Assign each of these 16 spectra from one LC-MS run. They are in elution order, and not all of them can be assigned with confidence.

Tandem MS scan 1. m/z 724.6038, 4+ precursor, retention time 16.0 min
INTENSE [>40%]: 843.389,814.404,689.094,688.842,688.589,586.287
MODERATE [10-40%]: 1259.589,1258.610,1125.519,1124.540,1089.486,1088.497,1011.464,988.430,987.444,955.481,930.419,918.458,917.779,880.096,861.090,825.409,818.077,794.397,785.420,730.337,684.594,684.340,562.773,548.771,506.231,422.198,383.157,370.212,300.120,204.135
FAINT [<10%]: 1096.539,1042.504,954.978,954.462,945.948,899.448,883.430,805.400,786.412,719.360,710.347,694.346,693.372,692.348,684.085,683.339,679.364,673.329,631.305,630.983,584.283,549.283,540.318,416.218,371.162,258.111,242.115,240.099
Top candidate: GSP[Oxidation]GEAGRP[Oxidation]GEAGLP[Oxidation]GAKGLTGSP[Oxidation]GSP[Oxidation]GPDGK
Reliability: 30%
Also possible: n/a
Labelled peaks:
* 204.135 = y(2)+
* 240.099 = b(3)-H2O+
* 242.115 = internal P[Oxidation]GA
* 258.111 = b(3)+
* 300.120 = internal P[Oxidation]GE
* 370.212 = internal P[Oxidation]GAK
* 383.157 = internal P[Oxidation]GPD
* 416.218 = y(4)+
* 422.198 = y(9)++
* 540.318 = internal P[Oxidation]GAKGL
* 584.283 = internal P[Oxidation]GEAGR
* 586.287 = y(6)+
* 688.589 = y(30)++++
* 688.842 = y(30)++++ isotope
* 689.094 = y(30)++++ 2nd isotope
* 710.347 = y(31)++++
* 730.337 = y(8)+
* 794.397 = y(26)+++
* 805.400 = y(18)-H2O++
* 814.404 = y(18)++
* 818.077 = y(27)+++
* 843.389 = y(9)+
* 861.090 = y(28)+++
* 880.096 = y(29)+++
* 899.448 = y(20)++
* 917.779 = y(30)+++
* 930.419 = y(10)+
* 954.978 = b(21)++
* 955.481 = b(21)++ isotope
* 987.444 = y(11)+
* 1088.497 = y(12)+
* 1258.610 = y(14)+

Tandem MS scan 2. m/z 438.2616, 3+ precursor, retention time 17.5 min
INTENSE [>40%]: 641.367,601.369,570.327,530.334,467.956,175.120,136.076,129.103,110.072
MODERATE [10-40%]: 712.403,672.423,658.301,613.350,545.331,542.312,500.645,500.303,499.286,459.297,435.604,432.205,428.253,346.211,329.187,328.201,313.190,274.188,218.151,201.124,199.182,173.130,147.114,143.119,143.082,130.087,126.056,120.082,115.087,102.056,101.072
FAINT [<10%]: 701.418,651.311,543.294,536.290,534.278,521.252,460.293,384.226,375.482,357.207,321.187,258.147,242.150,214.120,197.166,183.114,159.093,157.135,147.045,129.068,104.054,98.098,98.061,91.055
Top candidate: no reliable match

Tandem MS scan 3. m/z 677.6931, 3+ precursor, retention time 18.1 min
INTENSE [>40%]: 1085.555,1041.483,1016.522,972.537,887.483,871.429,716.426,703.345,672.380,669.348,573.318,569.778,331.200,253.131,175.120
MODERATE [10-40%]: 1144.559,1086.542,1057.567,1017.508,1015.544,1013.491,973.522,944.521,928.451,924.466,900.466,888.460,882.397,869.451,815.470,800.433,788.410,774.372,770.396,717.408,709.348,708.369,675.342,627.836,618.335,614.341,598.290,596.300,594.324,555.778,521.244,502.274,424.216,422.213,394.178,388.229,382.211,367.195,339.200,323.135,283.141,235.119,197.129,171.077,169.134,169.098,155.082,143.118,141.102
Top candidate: TAK[Methyl]DALSSVQESQVAQQAR
Reliability: 65%
Also possible: TAKD[Methyl]ALSSVQESQVAQQAR (20%)
The site of the modification is ambiguous.
Protein: Apolipoprotein C-III (APOC3, P02656); Location: 42-60; Protein's organism: Homo sapiens
Labelled peaks (top candidate):
* 155.082 = b(2)-H2O+
* 175.120 = y(1)+
* 502.274 = y(4)+
* 573.318 = y(5)+
* 614.341 = b(6)+
* 672.380 = y(6)+
* 709.348 = y(13)++
* 770.396 = b(8)-H2O+
* 788.410 = b(8)+
* 800.433 = y(7)+
* 869.451 = y(8)-H2O+
* 887.483 = b(9)+
* 1015.544 = b(10)+
* 1016.522 = y(9)+
* 1144.559 = y(10)+

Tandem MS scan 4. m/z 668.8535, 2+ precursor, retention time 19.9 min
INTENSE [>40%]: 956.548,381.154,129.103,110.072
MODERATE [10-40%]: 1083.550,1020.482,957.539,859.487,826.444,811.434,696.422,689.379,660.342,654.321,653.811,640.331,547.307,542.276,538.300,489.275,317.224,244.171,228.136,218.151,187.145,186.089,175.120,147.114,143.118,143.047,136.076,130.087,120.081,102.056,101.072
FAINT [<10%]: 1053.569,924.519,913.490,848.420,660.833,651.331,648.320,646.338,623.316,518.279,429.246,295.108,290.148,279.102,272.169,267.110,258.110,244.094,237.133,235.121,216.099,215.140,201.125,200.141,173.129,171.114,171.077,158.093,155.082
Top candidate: [Carbamidomethyl]-GEHPGLSIGDVAK
Reliability: 70%
Also possible: n/a
Labelled peaks:
* 102.056 = immonium E
* 110.072 = immonium H
* 129.103 = y(1)-H2O+
* 130.087 = y(1)-NH3+
* 143.118 = internal GL-CO
* 147.114 = y(1)+
* 155.082 = internal PG
* 171.114 = internal GL
* 200.141 = y(2)-H2O+
* 201.125 = y(2)-NH3+
* 216.099 = a(2)+
* 218.151 = y(2)+
* 235.121 = internal HP
* 244.094 = b(2)+
* 267.110 = internal EH
* 317.224 = y(3)+
* 381.154 = b(3)+
* 489.275 = y(5)+
* 538.300 = y(11)-H2O++
* 547.307 = y(11)++
* 648.320 = b(6)+
* 660.342 = p-NH3++
* 689.379 = y(7)+
* 859.487 = y(9)+
* 956.548 = y(10)+
* 1020.482 = b(10)+

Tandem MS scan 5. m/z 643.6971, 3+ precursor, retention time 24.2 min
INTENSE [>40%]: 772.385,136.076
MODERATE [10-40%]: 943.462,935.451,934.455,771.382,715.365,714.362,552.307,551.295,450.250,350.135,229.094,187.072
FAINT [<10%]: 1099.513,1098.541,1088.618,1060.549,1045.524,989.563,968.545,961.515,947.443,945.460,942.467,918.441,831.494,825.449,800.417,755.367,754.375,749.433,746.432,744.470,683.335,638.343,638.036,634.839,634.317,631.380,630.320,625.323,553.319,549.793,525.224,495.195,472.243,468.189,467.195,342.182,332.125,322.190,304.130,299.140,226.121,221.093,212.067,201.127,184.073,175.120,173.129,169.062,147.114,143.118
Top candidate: K[Methyl]HLEINPDHSIIETLR
Reliability: 40%
Also possible: n/a
Labelled peaks:
* 175.120 = y(1)+
* 549.793 = b(9)++
* 631.380 = y(5)+
* 744.470 = y(6)+
* 749.433 = b(6)+
* 825.449 = y(14)++
* 831.494 = y(7)+
* 961.515 = b(8)+
* 968.545 = y(8)+

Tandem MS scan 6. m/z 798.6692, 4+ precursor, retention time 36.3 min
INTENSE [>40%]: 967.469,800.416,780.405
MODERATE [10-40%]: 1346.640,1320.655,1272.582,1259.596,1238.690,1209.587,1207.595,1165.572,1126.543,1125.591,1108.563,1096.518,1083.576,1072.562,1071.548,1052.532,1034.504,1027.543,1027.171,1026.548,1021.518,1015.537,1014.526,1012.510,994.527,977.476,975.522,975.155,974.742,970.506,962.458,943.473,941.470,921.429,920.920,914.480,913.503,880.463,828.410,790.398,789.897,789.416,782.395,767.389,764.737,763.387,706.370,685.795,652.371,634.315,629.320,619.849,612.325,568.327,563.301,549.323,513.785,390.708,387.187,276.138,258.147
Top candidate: not identified

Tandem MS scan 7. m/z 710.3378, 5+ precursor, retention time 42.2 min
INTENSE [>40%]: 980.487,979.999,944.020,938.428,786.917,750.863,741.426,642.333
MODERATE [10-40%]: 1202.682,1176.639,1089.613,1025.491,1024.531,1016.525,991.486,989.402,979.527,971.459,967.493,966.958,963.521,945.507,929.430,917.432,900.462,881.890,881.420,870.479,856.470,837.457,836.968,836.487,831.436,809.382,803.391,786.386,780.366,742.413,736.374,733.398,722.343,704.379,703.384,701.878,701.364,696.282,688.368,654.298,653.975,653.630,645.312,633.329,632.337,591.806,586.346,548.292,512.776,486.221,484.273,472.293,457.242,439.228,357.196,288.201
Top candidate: [Formyl]-GLTEGLHGFHVHEFGDNTAGC[Carbamidomethyl]TSAGPHFNPLSR
Reliability: 35%
Also possible: n/a
Labelled peaks:
* 472.293 = y(4)+
* 486.221 = b(5)+
* 512.776 = y(9)++
* 548.292 = y(10)++
* 591.806 = y(11)++
* 633.329 = y(12)-H2O++
* 642.333 = y(12)++
* 653.630 = y(19)+++
* 722.343 = y(13)++
* 733.398 = y(6)+
* 736.374 = b(7)+
* 750.863 = y(14)++
* 786.386 = y(15)++
* 929.430 = b(17)-H2O++
* 938.428 = b(17)++
* 967.493 = y(8)+
* 1024.531 = y(9)+

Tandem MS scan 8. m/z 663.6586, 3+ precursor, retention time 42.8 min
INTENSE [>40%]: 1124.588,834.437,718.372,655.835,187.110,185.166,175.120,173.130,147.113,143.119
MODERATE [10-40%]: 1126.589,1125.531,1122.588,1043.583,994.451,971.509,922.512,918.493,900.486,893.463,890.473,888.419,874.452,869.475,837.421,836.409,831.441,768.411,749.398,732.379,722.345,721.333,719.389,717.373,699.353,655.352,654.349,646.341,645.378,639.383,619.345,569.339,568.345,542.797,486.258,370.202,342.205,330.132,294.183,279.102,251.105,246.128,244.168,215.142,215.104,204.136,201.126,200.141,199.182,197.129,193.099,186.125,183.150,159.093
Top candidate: DVDYVC[Carbamidomethyl]ISDNYWLGK[Methyl]K
Reliability: 30%
Also possible: n/a
Labelled peaks:
* 147.113 = y(1)+
* 159.093 = immonium W
* 187.110 = a(2)+
* 215.104 = b(2)+
* 330.132 = b(3)+
* 699.353 = y(11)++
* 922.512 = y(7)+
* 1124.588 = y(9)+

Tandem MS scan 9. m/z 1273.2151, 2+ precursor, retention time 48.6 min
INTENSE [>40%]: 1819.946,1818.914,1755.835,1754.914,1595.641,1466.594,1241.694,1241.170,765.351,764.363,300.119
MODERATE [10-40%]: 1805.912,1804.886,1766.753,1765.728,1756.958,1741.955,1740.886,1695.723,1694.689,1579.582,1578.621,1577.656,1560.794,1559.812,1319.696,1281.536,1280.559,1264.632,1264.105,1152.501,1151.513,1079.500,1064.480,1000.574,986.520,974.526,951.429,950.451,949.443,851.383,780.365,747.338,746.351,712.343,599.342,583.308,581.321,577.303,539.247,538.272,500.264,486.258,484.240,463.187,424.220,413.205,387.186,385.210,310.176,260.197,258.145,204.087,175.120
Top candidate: VETGVLKPGM[Oxidation]VVTFAPVNVTTEVK[Methyl]
Reliability: 20%
Also possible: TLTGAGGFVLGLIIC[Carbamidomethyl]GVGIFMHRR (15%)
Labelled peaks (top candidate):
* 260.197 = y(2)+
* 387.186 = b(4)+
* 486.258 = b(5)+
* 581.321 = b(6)-H2O+
* 599.342 = b(6)+
* 1000.574 = y(9)+
* 1741.955 = b(17)+

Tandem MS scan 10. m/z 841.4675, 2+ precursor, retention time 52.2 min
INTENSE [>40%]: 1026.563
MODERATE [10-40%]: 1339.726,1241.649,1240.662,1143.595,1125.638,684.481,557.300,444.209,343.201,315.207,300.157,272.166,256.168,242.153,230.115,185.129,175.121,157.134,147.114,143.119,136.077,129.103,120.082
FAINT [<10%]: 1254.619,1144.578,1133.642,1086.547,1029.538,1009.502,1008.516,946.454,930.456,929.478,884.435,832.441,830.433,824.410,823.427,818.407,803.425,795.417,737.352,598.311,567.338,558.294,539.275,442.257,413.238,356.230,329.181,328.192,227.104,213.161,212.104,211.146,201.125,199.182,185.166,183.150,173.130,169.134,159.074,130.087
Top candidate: TGAIVDVPVGE[Carbamidomethyl]ELLGR
Reliability: 35%
Also possible: TGAIVDVPVGEE[Carbamidomethyl]LLGR (35%)
The site of the modification is ambiguous.
Labelled peaks (top candidate):
* 159.074 = b(2)+
* 175.121 = y(1)+
* 212.104 = b(3)-H2O+
* 230.115 = b(3)+
* 242.153 = internal GAI
* 315.207 = a(4)+
* 328.192 = y(3)-NH3+
* 343.201 = b(4)+
* 539.275 = b(6)-H2O+
* 557.300 = b(6)+
* 830.433 = y(7)+
* 832.441 = p-H2O++
* 1026.563 = y(9)+
* 1125.638 = y(10)+
* 1240.662 = y(11)+
* 1339.726 = y(12)+

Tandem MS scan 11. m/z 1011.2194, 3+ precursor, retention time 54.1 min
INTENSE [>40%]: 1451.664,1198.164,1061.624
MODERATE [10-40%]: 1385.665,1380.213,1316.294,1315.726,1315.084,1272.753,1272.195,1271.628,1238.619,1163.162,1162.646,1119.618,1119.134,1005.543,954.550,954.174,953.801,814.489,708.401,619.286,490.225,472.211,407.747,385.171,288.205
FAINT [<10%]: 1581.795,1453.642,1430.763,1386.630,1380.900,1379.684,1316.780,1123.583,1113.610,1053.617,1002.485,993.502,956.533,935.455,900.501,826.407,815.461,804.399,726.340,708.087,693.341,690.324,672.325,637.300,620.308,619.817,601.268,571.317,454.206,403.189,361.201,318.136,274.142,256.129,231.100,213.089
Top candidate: TATESFASDPILYRPVAVALDTK[Methyl]GPEIR
Reliability: 35%
Also possible: n/a
Labelled peaks:
* 256.129 = b(3)-H2O+
* 274.142 = b(3)+
* 288.205 = y(2)+
* 385.171 = b(4)-H2O+
* 403.189 = b(4)+
* 407.747 = y(7)++
* 472.211 = b(5)-H2O+
* 571.317 = y(5)+
* 814.489 = y(7)+
* 1005.543 = p-NH3+++
* 1061.624 = y(19)++
* 1113.610 = y(10)+
* 1119.134 = y(20)++
* 1162.646 = y(21)++
* 1198.164 = y(22)++

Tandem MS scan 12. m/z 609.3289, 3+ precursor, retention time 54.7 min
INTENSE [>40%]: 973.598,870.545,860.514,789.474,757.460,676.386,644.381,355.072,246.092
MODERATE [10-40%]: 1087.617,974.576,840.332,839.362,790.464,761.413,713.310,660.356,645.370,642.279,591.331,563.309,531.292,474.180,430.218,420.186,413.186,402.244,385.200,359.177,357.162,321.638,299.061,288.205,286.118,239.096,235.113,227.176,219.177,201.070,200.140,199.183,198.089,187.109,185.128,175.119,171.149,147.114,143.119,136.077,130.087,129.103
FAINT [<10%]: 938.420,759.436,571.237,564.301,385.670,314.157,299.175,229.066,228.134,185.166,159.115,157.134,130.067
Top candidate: [Carbamidomethyl]-AC[Carbamidomethyl]ANPAAGSVILLENLR
Reliability: 70%
Also possible: n/a
Labelled peaks:
* 175.119 = y(1)+
* 288.205 = y(2)+
* 402.244 = y(3)+
* 474.180 = b(4)+
* 531.292 = y(4)+
* 571.237 = b(5)+
* 642.279 = b(6)+
* 644.381 = y(5)+
* 713.310 = b(7)+
* 757.460 = y(6)+
* 839.362 = b(9)-H2O+
* 840.332 = b(9)-NH3+
* 870.545 = y(7)+
* 938.420 = b(10)-H2O+

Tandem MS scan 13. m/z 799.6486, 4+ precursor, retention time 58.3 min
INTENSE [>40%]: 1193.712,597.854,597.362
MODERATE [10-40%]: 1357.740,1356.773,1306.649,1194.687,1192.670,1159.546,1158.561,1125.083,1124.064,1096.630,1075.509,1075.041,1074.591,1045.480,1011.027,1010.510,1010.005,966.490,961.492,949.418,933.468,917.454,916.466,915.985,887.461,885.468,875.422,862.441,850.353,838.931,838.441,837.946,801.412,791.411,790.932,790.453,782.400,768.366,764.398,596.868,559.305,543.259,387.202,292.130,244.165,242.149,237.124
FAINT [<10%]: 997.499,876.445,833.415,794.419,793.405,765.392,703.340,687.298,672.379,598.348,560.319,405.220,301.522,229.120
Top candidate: WGDAGAEYVVESTGVFTTME[Methyl]K[Methyl]AGAHLQGGAK
Reliability: 35%
Also possible: n/a
Labelled peaks:
* 764.398 = y(15)++
* 837.946 = y(16)++
* 838.441 = y(9)+
* 850.353 = b(8)+
* 887.461 = y(17)++
* 915.985 = y(18)++
* 949.418 = b(9)+
* 966.490 = y(19)++
* 1010.005 = y(20)++
* 1010.510 = y(20)++ isotope
* 1124.064 = y(22)++

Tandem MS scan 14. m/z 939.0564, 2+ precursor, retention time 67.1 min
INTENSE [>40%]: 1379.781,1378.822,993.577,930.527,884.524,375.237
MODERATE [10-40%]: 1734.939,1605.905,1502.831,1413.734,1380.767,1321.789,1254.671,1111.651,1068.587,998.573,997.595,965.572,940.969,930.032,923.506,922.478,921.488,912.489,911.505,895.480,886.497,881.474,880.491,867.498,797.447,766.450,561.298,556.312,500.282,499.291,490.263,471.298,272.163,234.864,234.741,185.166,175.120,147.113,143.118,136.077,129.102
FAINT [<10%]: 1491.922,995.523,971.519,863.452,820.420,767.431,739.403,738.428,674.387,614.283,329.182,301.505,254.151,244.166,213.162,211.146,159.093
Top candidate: K[Methyl]EGGLGPLNIPLLADVTR
Reliability: 70%
Also possible: KE[Methyl]GGLGPLNIPLLADVTR (20%)
The site of the modification is ambiguous.
Protein: Peroxiredoxin-2 (PRDX2, P32119); Location: 92-109; Protein's organism: Homo sapiens
Labelled peaks (top candidate):
* 175.120 = y(1)+
* 211.146 = internal PL
* 244.166 = a(2)+
* 254.151 = b(2)-H2O+
* 272.163 = b(2)+
* 329.182 = b(3)+
* 375.237 = y(3)+
* 471.298 = a(5)+
* 490.263 = y(4)+
* 499.291 = b(5)+
* 556.312 = b(6)+
* 561.298 = y(5)+
* 674.387 = y(6)+
* 766.450 = b(8)+
* 867.498 = y(8)-NH3+
* 880.491 = b(9)+
* 884.524 = y(8)+
* 930.527 = p-NH3++
* 993.577 = b(10)+
* 997.595 = y(9)+
* 1111.651 = y(10)+
* 1321.789 = y(12)+
* 1378.822 = y(13)+

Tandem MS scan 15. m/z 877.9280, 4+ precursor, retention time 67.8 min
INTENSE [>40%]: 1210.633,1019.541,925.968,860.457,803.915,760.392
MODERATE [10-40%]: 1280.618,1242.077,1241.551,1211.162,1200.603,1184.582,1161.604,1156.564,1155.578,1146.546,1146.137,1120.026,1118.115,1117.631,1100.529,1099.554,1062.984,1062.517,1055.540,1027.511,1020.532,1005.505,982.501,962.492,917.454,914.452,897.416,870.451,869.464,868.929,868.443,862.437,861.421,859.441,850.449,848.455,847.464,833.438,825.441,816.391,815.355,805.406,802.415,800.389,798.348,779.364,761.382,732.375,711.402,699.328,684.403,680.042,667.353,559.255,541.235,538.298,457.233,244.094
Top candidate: AEGSDVANAVLDGADC[Carbamidomethyl]IMLSGETAK[Methyl]GDYPLEAVR
Reliability: 35%
Also possible: n/a
Labelled peaks:
* 244.094 = internal DGA
* 457.233 = y(4)-NH3+
* 541.235 = b(6)-H2O+
* 667.353 = y(12)++
* 684.403 = y(6)+
* 760.392 = y(14)++
* 803.915 = y(15)++
* 815.355 = b(9)+
* 847.464 = y(7)+
* 860.457 = y(16)++
* 917.454 = y(17)-NH3++
* 925.968 = y(17)++
* 962.492 = y(8)+
* 982.501 = y(18)++
* 1027.511 = b(11)+
* 1062.517 = y(19)++
* 1120.026 = y(20)++
* 1146.546 = y(33)+++
* 1155.578 = y(21)++
* 1161.604 = y(10)+

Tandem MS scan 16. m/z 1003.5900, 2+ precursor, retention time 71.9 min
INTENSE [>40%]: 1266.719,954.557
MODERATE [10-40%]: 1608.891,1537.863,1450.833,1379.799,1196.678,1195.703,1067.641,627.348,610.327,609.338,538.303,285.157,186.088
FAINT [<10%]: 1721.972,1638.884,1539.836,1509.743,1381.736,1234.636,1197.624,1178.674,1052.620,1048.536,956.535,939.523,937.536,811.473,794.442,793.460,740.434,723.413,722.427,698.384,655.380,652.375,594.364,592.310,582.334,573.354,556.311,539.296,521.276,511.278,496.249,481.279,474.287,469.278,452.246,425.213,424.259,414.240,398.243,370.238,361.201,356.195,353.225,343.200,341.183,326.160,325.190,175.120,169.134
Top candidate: ANVIASALAQIPQK[Formyl]VLWR
Reliability: 90%
Also possible: n/a
PTMs: formylation on K14; Cleavages seen: 14 of 17; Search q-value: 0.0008; Protein: UDP-glucuronosyltransferase 2B7 (UGT2B7, P16662); Location: 321-338; Protein's organism: Homo sapiens
Labelled peaks:
* 175.120 = y(1)+
* 186.088 = b(2)+
* 285.157 = b(3)+
* 343.200 = internal IASA
* 361.201 = y(2)+
* 398.243 = b(4)+
* 452.246 = b(5)-NH3+
* 469.278 = b(5)+
* 474.287 = y(3)+
* 481.279 = internal PQK[Formyl]V
* 538.303 = b(6)-H2O+
* 556.311 = b(6)+
* 573.354 = y(4)+
* 594.364 = internal PQK[Formyl]VL
* 609.338 = b(7)-H2O+
* 610.327 = b(7)-NH3+
* 627.348 = b(7)+
* 722.427 = b(8)-H2O+
* 723.413 = b(8)-NH3+
* 740.434 = b(8)+
* 793.460 = b(9)-H2O+
* 794.442 = b(9)-NH3+
* 811.473 = b(9)+
* 937.536 = y(7)-NH3+
* 939.523 = b(10)+
* 954.557 = y(7)+
* 1052.620 = b(11)+
* 1067.641 = y(8)+
* 1178.674 = y(9)-NH3+
* 1195.703 = y(9)+
* 1266.719 = y(10)+

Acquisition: Sampled organism(s): Homo sapiens. The sample: material: kidney biopsy, formalin-fixed paraffin-embedded; clinical group: focal segmental glomerulosclerosis (children). The protein sample was treated with trypsin for digestion. Data were collected with HCD fragmentation on Q Exactive HF.